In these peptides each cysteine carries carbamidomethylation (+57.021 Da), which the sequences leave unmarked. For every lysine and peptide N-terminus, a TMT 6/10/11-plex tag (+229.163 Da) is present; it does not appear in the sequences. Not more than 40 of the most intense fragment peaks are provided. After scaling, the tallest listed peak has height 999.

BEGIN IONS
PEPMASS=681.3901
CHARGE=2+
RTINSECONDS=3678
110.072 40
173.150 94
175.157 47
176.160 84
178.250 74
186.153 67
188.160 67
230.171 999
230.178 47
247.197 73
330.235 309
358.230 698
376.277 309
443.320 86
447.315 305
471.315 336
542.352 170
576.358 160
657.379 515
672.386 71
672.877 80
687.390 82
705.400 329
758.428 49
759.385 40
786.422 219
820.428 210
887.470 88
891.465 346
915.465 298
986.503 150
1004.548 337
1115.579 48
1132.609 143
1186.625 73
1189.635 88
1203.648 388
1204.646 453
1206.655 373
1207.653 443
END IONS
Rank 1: QLADEEAK
Estimated confidence: 0.99
Modified residues: only the fixed ones
Monoisotopic mass: 1360.7604 Da
Intensity explained: 70%
Taxon: Desulfitobacterium hafniense
Annotated peaks: y1 (376.277) | y2 (447.315) | y3 (576.358) | y4 (705.400) | y5 (820.428) | y6 (891.465) | y7 (1004.548) | b1 (358.230) | b2 (471.315) | b3 (542.352) | b4 (657.379) | b5 (786.422) | b6 (915.465) | b7 (986.503) | y4-H2O (687.390) | a1 (330.235) | a2 (443.320) | a5 (758.428) | a6 (887.470) | parent-H2O^2 (672.386) | parent-NH3^2 (672.877) | cleaved tag (230.171)

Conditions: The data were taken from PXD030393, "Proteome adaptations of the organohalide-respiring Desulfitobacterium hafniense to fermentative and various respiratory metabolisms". Origin (species): Desulfitobacterium hafniense DCB-2. Protein digestion was performed with trypsin. The peptide ions were fragmented by HCD; the mass spectrometer was Orbitrap Fusion Lumos.